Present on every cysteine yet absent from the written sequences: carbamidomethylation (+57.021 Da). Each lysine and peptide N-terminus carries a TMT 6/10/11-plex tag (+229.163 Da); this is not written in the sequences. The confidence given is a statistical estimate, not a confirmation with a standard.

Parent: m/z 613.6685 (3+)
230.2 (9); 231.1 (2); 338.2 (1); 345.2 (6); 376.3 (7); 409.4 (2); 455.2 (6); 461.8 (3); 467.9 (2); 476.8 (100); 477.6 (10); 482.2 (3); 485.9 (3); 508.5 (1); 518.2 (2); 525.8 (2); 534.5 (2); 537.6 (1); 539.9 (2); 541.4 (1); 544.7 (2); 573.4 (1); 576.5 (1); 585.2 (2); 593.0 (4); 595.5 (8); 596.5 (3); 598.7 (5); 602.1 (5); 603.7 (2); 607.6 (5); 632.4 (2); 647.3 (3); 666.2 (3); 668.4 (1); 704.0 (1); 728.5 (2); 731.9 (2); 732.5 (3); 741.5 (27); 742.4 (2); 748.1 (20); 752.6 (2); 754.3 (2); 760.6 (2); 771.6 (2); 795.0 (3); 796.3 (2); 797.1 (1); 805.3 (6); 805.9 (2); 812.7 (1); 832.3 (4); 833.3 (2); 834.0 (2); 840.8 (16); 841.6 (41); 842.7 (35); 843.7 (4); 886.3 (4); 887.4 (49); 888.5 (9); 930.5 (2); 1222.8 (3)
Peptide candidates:
1. DYYTDLSILQK, carrying a sodium ion in place of a proton (+21.982 Da) at an undetermined site [low]
What each peak is:
345.2  b1
376.3  y1
409.4  y5^2
455.2  b5^2
534.5  y7^2
666.2  y9^2
732.5  b10^2
748.1  y10^2
754.3  b4-H2O
930.5  y6

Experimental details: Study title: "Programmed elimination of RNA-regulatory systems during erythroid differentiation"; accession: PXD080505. Species in the dataset: Homo sapiens and Mus musculus. The sample: material: sorted blood reticulocytes; method: TMT multiplexed, SPS-MS3 with FAIMS; fraction: BPRP fraction 08. The peptides come from proteins digested with trypsin. Fragmentation was carried out by CID. Expect fragment mass errors of up to 0.5 m/z.